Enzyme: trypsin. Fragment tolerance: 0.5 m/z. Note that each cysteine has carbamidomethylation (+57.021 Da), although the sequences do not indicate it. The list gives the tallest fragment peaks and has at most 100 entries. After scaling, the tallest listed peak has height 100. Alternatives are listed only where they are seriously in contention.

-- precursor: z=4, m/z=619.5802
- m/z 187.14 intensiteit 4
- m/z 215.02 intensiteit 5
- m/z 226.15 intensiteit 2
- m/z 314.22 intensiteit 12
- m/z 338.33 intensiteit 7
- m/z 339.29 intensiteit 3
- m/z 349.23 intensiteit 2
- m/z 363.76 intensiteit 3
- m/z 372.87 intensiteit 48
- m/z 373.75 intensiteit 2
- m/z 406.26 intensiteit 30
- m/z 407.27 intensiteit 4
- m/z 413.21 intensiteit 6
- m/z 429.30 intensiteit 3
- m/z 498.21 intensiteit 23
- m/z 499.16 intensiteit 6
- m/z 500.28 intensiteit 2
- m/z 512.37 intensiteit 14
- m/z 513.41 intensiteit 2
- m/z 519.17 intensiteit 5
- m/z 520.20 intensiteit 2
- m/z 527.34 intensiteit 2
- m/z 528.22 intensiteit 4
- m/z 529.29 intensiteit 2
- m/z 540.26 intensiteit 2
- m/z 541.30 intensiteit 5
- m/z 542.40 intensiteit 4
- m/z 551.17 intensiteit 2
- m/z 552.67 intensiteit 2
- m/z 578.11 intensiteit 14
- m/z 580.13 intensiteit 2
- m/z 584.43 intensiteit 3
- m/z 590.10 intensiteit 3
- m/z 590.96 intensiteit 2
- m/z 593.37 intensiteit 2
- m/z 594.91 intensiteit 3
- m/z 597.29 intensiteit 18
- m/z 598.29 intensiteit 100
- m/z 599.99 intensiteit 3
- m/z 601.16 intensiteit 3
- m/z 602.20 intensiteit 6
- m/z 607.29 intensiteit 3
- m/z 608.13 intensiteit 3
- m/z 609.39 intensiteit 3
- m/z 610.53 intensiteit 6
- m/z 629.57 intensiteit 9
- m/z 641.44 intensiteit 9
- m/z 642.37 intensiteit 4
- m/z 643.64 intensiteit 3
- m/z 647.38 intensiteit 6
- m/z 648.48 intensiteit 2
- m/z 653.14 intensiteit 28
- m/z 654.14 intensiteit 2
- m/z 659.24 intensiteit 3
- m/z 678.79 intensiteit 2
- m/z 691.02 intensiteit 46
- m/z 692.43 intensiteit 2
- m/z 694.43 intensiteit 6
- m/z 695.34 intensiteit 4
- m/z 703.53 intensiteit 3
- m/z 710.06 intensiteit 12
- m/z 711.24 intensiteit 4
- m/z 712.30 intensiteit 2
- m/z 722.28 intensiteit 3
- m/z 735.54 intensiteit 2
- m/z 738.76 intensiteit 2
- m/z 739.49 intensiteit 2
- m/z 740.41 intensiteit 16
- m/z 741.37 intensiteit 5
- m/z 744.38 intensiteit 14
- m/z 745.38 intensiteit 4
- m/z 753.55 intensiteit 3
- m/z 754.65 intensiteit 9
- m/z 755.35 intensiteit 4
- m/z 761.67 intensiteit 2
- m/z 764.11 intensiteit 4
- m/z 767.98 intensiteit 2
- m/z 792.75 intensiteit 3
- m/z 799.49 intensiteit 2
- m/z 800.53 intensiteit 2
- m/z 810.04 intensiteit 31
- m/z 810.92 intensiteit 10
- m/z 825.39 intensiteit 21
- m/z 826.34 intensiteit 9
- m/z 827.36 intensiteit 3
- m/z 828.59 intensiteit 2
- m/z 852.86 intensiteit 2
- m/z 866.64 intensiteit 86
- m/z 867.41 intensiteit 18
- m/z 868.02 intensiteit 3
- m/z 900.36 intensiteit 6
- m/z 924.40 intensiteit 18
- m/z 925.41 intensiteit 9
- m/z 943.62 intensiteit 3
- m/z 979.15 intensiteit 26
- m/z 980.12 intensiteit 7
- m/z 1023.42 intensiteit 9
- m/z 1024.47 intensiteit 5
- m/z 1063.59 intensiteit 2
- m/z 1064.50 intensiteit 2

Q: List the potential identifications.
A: LHFETTGDGPHTVLLLPGALGSSR (firm)

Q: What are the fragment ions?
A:
349.23	y3
406.26	y4
744.38	y8
372.87	y8++
924.40	y19++
810.04	b15++
866.64	b16++
578.11	b16+++
629.57	b18+++
979.15	b19++
653.14	b19+++
691.02	b20+++
710.06	b21+++
407.27	y4 iso1
745.38	y8 iso1

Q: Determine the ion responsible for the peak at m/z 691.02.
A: The ion b20+++ accounts for m/z 691.02: the first 20 residues (LHFETTGDGPHTVLLLPGAL), charge 3+.

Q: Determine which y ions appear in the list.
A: y3, y4, y8 and y19.